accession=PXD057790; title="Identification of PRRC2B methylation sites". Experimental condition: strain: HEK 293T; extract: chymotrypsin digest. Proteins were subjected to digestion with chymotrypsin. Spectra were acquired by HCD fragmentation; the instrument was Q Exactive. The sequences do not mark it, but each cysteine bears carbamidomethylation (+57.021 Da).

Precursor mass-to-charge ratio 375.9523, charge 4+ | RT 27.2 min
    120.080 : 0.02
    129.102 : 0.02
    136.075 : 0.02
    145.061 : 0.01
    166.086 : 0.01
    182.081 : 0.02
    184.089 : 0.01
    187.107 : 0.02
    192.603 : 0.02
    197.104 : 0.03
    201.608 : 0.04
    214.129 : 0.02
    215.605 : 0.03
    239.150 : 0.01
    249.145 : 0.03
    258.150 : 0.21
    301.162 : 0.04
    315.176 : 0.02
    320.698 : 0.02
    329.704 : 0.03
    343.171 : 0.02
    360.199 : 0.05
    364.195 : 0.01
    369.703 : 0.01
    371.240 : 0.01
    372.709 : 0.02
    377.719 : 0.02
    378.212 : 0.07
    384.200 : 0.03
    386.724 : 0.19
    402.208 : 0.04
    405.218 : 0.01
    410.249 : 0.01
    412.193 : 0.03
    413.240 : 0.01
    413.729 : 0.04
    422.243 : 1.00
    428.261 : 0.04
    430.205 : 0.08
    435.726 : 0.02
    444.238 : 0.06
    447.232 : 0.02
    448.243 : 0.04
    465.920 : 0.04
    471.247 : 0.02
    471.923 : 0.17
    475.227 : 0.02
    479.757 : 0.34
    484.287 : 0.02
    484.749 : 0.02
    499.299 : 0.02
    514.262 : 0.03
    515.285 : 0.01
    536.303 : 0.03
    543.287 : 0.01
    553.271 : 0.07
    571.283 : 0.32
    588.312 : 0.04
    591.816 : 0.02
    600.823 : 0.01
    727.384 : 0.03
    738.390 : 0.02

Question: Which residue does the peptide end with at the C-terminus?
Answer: Alanine [A].

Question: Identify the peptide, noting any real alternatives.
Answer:
1. SGREIDVRIDRNA (prob. 0.95)

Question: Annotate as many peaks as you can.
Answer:
| m/z | ion |
|---|---|
| 145.06 | b2 |
| 214.13 | internal-GR |
| 215.61 | b4^2 |
| 301.16 | b3 |
| 343.17 | y3-17 |
| 360.20 | y3 |
| 364.20 | y6-17^2 |
| 372.71 | y6^2 |
| 402.21 | a4 |
| 412.19 | b4-18 |
| 413.24 | y7-18^2 |
| 413.73 | y7-17^2 |
| 422.24 | y7^2 |
| 430.21 | b4 |
| 448.24 | b8-18^2 |
| 471.25 | b12^3 |
| 471.92 | y12^3 |
| 475.23 | y4 |
| 479.76 | y8^2 |
| 484.29 | internal-IDVR |
| 514.26 | internal-REID |
| 536.30 | y9^2 |
| 543.29 | b5 |
| 571.28 | y5-17 |
| 588.31 | y5 |
| 591.82 | y10-18^2 |
| 600.82 | y10^2 |
| 727.38 | y6-17 |

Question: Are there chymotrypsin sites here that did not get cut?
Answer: Missed sites: 0.